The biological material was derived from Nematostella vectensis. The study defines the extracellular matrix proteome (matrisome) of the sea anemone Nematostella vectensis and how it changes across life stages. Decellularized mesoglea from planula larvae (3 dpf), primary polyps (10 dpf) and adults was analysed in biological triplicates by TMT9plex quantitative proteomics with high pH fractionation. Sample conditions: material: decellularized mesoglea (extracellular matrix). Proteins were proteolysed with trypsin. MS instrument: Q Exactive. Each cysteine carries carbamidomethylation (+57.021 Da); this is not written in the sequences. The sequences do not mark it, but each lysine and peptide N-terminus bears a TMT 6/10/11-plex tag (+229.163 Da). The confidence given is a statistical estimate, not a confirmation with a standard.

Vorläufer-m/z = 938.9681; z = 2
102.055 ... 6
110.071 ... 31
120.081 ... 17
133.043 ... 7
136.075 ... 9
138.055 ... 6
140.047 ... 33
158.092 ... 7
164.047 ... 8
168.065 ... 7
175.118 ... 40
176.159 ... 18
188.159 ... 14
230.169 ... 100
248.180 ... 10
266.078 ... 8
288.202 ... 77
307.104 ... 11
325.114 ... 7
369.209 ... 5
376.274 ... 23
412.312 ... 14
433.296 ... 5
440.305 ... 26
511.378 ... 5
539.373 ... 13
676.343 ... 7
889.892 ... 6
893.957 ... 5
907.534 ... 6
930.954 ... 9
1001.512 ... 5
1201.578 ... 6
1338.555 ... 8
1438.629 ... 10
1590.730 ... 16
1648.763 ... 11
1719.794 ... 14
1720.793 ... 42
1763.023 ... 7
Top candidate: PLVCNGMAELCDLR
Match confidence: very likely
Calculated monoisotopic mass: 1875.9208 Da | Error: +0.5 ppm | Bonds covered: 6 of 13 | From protein: Uncharacterized protein (NEMVEDRAFT_v1g213049, A7SJ27) | Residues: 25-38 | Species: Nematostella vectensis | Precursor neutral mass: 1875.922 Da | Stretches of unproven order: P1-L2, C4-M7, A8-E9, L10-D12
Fragment assignments: y1 (175.118), y2 (288.202), y5 (676.343), y11 (1338.555), b2 (440.305), b3 (539.373), b7 (1001.512), b9 (1201.578), y1-NH3 (158.092), a2 (412.312), a3 (511.378), imm. E (102.055), imm. C(cam) (133.043), cleaved tag (230.169)